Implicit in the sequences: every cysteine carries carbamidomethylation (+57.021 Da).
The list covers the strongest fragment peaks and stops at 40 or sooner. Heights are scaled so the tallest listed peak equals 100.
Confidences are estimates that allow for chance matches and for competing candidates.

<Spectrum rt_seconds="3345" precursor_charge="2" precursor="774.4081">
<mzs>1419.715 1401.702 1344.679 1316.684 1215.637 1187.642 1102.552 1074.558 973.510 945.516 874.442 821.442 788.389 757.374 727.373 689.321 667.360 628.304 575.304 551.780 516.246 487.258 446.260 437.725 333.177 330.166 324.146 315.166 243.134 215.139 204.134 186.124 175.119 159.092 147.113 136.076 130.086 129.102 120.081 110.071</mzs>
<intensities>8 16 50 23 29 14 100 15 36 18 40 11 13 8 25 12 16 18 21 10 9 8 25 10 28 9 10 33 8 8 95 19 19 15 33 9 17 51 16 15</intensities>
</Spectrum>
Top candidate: VDRQEVFVELEGK - very strong, 99%
Precursor error: +1.6 ppm
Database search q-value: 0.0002
Identified fragments:
1102.55 → b9
204.13 → y2
129.10 → y1-18
1344.68 → b11
874.44 → b7
973.51 → b8
147.11 → y1
315.17 → y3-18
1215.64 → b10
333.18 → y3
446.26 → y4
727.37 → b6
1316.68 → y11-17
575.30 → y5
186.12 → y2-18
628.30 → b5
945.52 → a8
130.09 → y1-17
120.08 → F immonium
667.36 → y11(2+)
1401.70 → b12
1074.56 → a9
1187.64 → a10
821.44 → y7
551.78 → b9(2+)
437.73 → b7(2+)
215.14 → EL-28 internal
243.13 → EL internal
487.26 → b8(2+)

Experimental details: enzyme=trypsin. Instrument and fragmentation method: Orbitrap Exploris 480, HCD.